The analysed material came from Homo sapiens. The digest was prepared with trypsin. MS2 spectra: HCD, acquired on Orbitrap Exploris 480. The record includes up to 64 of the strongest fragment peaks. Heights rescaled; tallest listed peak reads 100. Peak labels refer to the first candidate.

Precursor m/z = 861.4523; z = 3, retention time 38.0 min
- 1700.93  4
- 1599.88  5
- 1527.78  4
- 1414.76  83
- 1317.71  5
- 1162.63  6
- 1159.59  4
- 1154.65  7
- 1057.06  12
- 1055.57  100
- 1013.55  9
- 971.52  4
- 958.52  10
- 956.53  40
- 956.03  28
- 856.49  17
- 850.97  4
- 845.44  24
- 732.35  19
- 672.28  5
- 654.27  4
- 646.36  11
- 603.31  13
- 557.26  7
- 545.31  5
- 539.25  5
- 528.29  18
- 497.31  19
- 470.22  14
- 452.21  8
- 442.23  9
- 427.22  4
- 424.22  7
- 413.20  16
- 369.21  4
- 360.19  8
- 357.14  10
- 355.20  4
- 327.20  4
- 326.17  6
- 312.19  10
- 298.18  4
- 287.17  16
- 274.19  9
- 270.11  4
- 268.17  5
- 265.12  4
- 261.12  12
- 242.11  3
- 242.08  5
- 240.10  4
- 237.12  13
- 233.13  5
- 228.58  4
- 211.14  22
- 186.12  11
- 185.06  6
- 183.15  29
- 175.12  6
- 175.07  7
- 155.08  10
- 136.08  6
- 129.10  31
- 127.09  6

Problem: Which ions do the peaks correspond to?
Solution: y9+ 1055.57, y12+ 1414.76, y17++ M+1 956.53, int(PL-CO) 183.15, y17++ 956.03, y7+ 845.44, int(PL) 211.14, y6+ 732.35, int(PITGK) 497.31, y9++ 528.29, int(TGK) 287.17, int(PLSD) 413.20, b5+ 470.22, y5+ 603.31, int(PY) 261.12, y19++ 1057.06, int(GK) 186.12, b4+ 357.14, int(GP) 155.08, y8+ 958.52, int(PIT) 312.19, a5+ 442.23, y2+ 274.19, y18++ 1013.55, b5-H2O+ 452.21, int(PYV) 360.19, y10+ 1154.65, b6+ 557.26, a2+ 175.07, y1+ 175.12, b2-H2O+ 185.06, int(GP-CO) 127.09, int(DPI) 326.17, Imm-Y 136.08, int(GPL) 268.17, b3-H2O+ 242.08, b6-H2O+ 539.25, b7+ 672.28, y11+ 1317.71, int(PY-CO) 233.13, y14+ 1599.88, y15++ 850.97, int(PITG) 369.21, int(PLS) 298.18, b7-H2O+ 654.27, int(SGPL) 355.20, b15+ 1527.78, int(DPIT) 427.22, y15+ 1700.93, int(SGP) 242.11

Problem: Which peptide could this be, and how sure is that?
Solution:
1. DSGPLSDPITGKPYVPLLEAEEVR - 0.99